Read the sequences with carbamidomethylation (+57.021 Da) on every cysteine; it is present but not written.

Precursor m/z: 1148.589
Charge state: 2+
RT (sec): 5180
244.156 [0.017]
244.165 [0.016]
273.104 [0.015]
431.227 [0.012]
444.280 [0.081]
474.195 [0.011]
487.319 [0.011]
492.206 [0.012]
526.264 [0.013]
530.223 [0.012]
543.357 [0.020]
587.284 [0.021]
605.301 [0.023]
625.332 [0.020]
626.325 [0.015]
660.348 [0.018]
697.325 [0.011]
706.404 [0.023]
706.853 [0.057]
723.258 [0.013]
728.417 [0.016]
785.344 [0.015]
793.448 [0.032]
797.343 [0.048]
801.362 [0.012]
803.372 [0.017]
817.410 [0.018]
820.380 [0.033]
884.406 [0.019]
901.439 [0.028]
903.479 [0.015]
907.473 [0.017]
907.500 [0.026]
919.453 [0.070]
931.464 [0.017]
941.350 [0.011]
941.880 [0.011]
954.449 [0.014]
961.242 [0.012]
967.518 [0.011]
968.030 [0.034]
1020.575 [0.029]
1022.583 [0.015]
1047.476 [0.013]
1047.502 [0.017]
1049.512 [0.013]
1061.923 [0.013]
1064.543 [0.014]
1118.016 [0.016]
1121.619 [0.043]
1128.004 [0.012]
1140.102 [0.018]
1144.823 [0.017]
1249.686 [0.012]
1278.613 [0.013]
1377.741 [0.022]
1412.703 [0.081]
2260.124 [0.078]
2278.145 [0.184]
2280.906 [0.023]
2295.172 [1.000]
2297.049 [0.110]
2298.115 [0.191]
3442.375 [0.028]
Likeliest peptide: EFSQLNTVQQTLNSYVSLPK, 0.99
Mods: none | Chemical formula: C102H162N26O34 | Monoisotopic mass: 2295.1747 Da | Explained intensity: 20% | Bonds covered: 13 of 19 | Protein: Collagen alpha-3(VI) chain isoform X1 (LOC106581666, A0A1S3NVS2) | Position in protein: 806-825 | Precursor neutral mass: 2295.163 Da
Fragment ions:
| m/z | ion |
|---|---|
| 244.17 | y2 |
| 444.28 | y4 |
| 543.36 | y5 |
| 706.40 | y6 |
| 793.45 | y7 |
| 907.50 | y8 |
| 1020.58 | y9 |
| 1121.62 | y10 |
| 1249.69 | y11 |
| 625.33 | y11²⁺ |
| 1377.74 | y12 |
| 492.21 | b4 |
| 605.30 | b5 |
| 820.38 | b7 |
| 919.45 | b8 |
| 1047.50 | b9 |
| 474.20 | b4-H2O |
| 587.28 | b5-H2O |
| 803.37 | b7-NH3 |
| 901.44 | b8-H2O |
| 1140.10 | precursor-NH3²⁺ |

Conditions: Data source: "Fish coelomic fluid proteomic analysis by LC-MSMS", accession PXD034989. Cleavage enzyme: trypsin. Analysis was carried out on timsTOF Pro.